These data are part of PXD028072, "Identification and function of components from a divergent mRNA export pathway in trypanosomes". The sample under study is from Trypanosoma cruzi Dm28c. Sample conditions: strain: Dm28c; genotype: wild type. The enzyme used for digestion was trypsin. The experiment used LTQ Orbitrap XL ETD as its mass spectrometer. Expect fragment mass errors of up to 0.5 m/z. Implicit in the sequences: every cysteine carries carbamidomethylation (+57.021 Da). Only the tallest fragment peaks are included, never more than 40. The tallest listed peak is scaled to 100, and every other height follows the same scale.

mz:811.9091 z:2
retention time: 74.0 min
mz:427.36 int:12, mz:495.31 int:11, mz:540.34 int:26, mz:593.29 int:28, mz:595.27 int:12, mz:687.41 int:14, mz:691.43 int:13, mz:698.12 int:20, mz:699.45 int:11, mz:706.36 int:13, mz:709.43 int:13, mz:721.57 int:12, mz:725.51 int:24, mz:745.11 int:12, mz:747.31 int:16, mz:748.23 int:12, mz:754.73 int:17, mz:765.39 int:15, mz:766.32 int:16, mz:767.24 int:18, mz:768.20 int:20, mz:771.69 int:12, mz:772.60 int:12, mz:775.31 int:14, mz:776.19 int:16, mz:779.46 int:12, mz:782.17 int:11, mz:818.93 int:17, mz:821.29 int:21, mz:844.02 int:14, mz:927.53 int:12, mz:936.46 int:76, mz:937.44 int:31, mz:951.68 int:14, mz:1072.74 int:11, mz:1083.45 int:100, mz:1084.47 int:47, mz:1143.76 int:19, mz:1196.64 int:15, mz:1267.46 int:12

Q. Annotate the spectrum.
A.
b4 427.36
b5 540.34
y5 593.29
b6 687.41
y6 706.36
y7 821.29
y8 936.46
y8 isotope 937.44
y9 1083.45
y9 isotope 1084.47
y10 1196.64
y11 1267.46

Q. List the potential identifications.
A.
1) LLEAIFDDIDTMAR, 0.99

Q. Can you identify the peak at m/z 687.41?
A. m/z 687.41: b6, the first 6 residues (LLEAIF), charge 1+.

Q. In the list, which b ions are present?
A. b4, b5 and b6.